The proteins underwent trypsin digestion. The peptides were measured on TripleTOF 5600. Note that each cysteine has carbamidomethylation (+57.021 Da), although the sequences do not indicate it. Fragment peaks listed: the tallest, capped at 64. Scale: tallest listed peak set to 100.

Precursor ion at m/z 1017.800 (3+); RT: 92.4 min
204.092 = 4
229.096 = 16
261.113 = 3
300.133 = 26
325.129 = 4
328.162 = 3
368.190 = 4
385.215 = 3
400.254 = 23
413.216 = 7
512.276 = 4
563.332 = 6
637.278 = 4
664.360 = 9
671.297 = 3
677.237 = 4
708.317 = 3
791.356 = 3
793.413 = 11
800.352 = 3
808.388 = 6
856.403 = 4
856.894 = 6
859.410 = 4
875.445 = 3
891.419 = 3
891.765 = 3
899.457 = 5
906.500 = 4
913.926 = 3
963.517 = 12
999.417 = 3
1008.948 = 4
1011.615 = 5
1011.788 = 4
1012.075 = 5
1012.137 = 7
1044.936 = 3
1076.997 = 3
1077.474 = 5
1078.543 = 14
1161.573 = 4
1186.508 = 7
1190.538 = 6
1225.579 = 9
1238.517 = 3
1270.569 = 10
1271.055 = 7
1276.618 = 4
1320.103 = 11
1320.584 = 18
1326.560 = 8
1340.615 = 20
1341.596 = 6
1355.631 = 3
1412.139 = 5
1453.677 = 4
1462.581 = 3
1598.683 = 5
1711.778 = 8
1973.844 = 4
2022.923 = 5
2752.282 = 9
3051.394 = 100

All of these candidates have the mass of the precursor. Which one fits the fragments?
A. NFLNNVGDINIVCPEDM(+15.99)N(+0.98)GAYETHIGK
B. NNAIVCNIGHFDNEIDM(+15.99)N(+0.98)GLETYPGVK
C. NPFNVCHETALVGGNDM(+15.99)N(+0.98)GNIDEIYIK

Option B. Matches among the b and y ions: 0 for A, 28 for B and 0 for C.

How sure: firm, 99%
Assigned peaks: 400.254 [y4] | 664.360 [y6] | 793.413 [y7] | 906.500 [y8] | 963.517 [y9] | 1078.543 [y10] | 1225.579 [y11] | 1340.615 [y12] | 1453.677 [y13] | 1076.997 [y19(2+)] | 1190.538 [y21(2+)] | 1270.569 [y22(2+)] | 1320.103 [y23(2+)] | 2752.282 [y24] | 1412.139 [y25(2+)] | 229.096 [b2] | 300.133 [b3] | 413.216 [b4] | 512.276 [b5] | 899.457 [b8] | 1355.631 [b12] | 1598.683 [b14] | 1711.778 [b15] | 856.403 [b15(2+)] | 913.926 [b16(2+)] | 1973.844 [b17] | 1044.936 [b18(2+)] | 1326.560 [b23(2+)] | 1276.618 [y12-64] | 791.356 [b14-17(2+)] | 1011.788 [p-18(3+)] | 1012.137 [p-17(3+)] | 3051.394 [p]